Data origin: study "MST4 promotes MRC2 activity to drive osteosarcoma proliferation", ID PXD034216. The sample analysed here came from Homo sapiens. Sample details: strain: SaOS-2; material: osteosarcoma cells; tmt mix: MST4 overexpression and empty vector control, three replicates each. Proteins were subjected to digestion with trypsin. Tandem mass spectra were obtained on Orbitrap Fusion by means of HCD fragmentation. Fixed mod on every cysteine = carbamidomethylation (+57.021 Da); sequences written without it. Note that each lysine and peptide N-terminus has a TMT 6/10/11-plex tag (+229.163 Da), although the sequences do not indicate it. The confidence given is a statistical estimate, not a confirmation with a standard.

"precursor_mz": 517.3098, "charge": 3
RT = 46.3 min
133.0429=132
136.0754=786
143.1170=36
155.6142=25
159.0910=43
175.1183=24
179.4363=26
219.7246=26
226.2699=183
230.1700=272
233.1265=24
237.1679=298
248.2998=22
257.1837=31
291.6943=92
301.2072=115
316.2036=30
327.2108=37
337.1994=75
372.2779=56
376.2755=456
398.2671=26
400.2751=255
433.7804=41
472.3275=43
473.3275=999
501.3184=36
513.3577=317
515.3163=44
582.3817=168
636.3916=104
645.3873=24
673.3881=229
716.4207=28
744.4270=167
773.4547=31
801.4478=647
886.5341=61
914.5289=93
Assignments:
473.3275 → y2
136.0754 → immonium Y
801.4478 → b6
376.2755 → y1
513.3577 → b3
237.1679 → y2 2+
230.1700 → intact tag
400.2751 → b2
673.3881 → b4
744.4270 → b5
133.0429 → immonium C(cam)
301.2072 → b1
636.3916 → y3
914.5289 → b7
886.5341 → a7
372.2779 → a2
773.4547 → a6
ID: AVICAGLYPK
Reliability: firm
Mods: only the fixed ones
Formula: C66[13C]8H122N14[15N]2O17S
Calculated monoisotopic mass: 1548.9104 Da
Precursor error: -1.8 ppm
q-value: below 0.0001
From protein: ATP-dependent DNA/RNA helicase DHX36 (DHX36, Q9H2U1)